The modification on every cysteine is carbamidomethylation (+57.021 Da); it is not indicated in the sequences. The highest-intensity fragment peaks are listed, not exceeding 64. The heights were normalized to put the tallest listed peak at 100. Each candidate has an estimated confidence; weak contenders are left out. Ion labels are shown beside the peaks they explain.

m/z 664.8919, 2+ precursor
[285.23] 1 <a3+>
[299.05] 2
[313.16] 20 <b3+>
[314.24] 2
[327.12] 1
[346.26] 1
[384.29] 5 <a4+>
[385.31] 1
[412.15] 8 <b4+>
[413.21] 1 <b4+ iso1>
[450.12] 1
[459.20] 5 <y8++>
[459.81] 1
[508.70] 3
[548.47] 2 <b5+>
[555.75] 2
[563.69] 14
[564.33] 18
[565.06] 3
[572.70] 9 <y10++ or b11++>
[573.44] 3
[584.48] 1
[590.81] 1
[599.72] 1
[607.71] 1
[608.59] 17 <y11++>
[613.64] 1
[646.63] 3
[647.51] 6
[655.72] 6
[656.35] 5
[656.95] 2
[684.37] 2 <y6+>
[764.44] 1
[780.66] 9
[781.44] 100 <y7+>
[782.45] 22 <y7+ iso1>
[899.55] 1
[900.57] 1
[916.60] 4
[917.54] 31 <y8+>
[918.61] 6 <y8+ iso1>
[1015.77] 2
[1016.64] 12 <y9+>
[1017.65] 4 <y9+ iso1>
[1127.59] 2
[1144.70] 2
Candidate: IAQVK(+8.01)PNNTGIR(+10.01)
Match probability: 99%
Other possibilities: none
Modifications: a heavy SILAC label on K5 and a heavy SILAC label on R12; Formula: C44[13C]12H99N13[15N]6O17; Monoisotopic mass: 1327.7691 Da; Precursor error: +0.1 ppm; Bonds covered: 5 of 11; Order not shown by the fragments: A2-Q3, N7-R12

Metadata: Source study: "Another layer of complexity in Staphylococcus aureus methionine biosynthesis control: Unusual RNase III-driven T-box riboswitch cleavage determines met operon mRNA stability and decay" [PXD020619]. The sample was prepared from Staphylococcus aureus subsp. aureus str. Newman. The proteins underwent trypsin digestion. Tandem mass spectra were obtained by CID. The fragment scans are low resolution (about ±0.5 m/z).